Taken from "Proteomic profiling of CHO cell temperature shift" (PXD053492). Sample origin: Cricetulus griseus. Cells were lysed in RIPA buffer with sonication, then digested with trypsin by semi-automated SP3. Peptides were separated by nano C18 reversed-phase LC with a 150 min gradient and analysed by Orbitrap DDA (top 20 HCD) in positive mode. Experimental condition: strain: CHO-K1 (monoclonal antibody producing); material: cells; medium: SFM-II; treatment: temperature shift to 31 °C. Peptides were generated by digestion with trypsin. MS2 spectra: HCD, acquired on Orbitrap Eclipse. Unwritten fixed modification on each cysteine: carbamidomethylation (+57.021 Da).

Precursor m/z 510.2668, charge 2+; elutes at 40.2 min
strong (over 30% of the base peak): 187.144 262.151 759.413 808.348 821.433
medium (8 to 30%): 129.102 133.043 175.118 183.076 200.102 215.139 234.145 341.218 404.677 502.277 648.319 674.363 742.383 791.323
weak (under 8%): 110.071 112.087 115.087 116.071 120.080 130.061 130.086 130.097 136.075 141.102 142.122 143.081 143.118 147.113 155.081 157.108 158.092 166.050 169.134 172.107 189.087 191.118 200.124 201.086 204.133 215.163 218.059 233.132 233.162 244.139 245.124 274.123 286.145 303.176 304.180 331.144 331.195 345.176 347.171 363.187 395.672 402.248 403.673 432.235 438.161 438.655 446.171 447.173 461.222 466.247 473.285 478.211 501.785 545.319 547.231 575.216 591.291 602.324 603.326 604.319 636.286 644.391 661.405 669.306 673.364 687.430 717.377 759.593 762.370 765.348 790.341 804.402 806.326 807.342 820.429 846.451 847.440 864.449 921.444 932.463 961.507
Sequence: AQFAEAVQR, 0.90
Molecular formula: C44H70N14O14; Error: -0.5 ppm; Bonds covered: 7 of 8; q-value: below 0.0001; Source protein: E3 UFM1-protein ligase 1 (Ufl1, A0A8C2LM00); Precursor neutral mass: 1018.519 Da; Order taken from the database: A1-Q2
Assigned peaks: 112.087 -> immonium R-NH3; 120.080 -> immonium F; 157.108 -> y1-H2O; 158.092 -> y1-NH3; 172.107 -> a2; 175.118 -> y1; 183.076 -> b2-NH3; 200.102 -> b2; 303.176 -> y2; 347.171 -> b3; 402.248 -> y3; 473.285 -> y4; 602.324 -> y5; 673.364 -> y6; 820.429 -> y7